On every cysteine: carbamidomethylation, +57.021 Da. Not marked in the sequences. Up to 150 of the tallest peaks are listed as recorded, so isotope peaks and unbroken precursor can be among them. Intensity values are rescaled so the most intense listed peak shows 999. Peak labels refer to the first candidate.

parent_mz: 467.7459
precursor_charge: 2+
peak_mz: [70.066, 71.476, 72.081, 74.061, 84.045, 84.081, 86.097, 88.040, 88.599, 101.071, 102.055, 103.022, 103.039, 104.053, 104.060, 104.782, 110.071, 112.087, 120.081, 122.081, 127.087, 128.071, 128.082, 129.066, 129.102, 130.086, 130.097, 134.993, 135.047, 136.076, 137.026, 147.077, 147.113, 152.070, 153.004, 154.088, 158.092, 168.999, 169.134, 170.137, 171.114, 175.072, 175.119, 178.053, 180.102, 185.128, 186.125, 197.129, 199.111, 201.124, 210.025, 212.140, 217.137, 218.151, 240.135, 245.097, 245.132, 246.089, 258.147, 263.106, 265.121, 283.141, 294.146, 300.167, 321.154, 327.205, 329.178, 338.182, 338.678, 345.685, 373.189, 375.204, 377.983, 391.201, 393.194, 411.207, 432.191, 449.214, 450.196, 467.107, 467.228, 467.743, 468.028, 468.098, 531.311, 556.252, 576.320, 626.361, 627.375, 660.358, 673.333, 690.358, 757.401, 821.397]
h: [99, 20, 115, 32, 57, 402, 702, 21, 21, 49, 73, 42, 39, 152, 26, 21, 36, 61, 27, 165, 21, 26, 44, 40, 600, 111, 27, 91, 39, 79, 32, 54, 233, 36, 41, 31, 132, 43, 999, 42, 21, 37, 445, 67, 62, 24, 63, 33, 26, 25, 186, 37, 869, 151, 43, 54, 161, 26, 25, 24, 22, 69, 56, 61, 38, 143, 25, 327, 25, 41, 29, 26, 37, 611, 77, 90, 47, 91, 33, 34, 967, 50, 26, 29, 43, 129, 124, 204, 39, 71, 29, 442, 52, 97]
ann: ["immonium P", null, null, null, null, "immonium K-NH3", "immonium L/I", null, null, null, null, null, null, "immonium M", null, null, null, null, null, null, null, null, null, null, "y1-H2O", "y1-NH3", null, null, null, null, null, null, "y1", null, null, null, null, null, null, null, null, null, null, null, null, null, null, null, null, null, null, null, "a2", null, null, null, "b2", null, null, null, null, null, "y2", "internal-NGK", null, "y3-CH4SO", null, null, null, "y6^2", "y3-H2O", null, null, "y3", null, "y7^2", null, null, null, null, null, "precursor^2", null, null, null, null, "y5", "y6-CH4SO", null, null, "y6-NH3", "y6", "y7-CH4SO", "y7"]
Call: LMNGKPM(ox)K, 0.99
Modified residues: oxidation on M7; Mass error: -0.4 ppm; Backbone bonds with an ion: 6 of 7; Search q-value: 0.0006; Protein match: Plasma membrane ATPase 1 (PMA1, P05030); Protein positions: 885-892

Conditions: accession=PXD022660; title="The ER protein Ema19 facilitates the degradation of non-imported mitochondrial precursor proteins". Organisms in this study: Chlamydomonas reinhardtii and Saccharomyces cerevisiae. Experimental condition: material: cell lysate; medium: full medium with 2% glucose; extract: GFP-Trap co-immunoprecipitation, on-bead tryptic digest. Digestion: trypsin. The mass spectrometer used for acquisition was Q Exactive HF. Fragment m/z values are singly charged equivalents where a charge could be assigned, and as recorded otherwise.